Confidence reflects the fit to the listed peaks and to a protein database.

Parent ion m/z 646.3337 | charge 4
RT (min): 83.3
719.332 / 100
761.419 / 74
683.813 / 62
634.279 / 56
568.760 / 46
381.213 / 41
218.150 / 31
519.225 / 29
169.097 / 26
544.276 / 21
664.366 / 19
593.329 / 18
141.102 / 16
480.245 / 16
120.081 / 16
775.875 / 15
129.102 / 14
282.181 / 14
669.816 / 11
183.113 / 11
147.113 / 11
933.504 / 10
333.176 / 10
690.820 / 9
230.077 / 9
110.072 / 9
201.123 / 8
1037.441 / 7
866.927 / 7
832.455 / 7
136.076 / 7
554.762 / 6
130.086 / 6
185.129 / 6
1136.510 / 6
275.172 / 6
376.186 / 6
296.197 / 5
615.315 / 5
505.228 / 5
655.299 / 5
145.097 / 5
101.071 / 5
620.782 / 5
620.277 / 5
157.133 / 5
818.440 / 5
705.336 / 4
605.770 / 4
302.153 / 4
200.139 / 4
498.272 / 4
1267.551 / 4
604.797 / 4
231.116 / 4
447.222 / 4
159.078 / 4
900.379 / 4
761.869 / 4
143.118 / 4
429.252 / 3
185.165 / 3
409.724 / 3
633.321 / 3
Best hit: (+57.02)-GDLSGHFEHVMVALVTAPALFDAK - weak, 40%; GD(+57.02)LSGHFEHVMVALVTAPALFDAK - very weak, 25%
These differ only in where the modification sits.
Interpreted peaks for the leading candidate: 110.07 immonium H, 120.08 immonium F, 129.10 y1-H2O, 130.09 y1-NH3, 141.10 internal AP-CO, 147.11 y1, 157.13 internal AL-CO, 169.10 internal AP, 185.13 internal AL, 200.14 y2-H2O, 201.12 y2-NH3, 218.15 y2, 230.08 b2, 231.12 internal VM, 282.18 internal PAL, 302.15 internal MVA, 333.18 y3, 376.19 internal LFD, 381.21 y7 2+, 429.25 internal PALF, 447.22 internal ALFD, 480.25 y4, 519.23 b9 2+, 544.28 internal PALFD, 568.76 b10 2+, 593.33 y5, 615.32 internal PALFDA, 634.28 b11 2+, 664.37 y6, 683.81 b12 2+, 719.33 b13 2+, 761.42 y7, 775.88 b14 2+, 832.46 y8, 866.93 b16-H2O 2+, 900.38 b8, 933.50 y9, 1037.44 b9, 1136.51 b10, 1267.55 b11

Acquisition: The study covers Homo sapiens and Mus musculus. The study profiles the proteome of exosomes and exomeres from cancer cell lines, tissue explants, plasma and other bodily fluids to find pan-exosome markers and cancer-specific exosomal protein biomarkers. The sample: strain: 4T1 (breast cancer cell line); material: exosomes from cell culture supernatant; extract: sequential ultracentrifugation, tryptic digest. Peptides were produced with trypsin as the protease. Precursors were fragmented using HCD.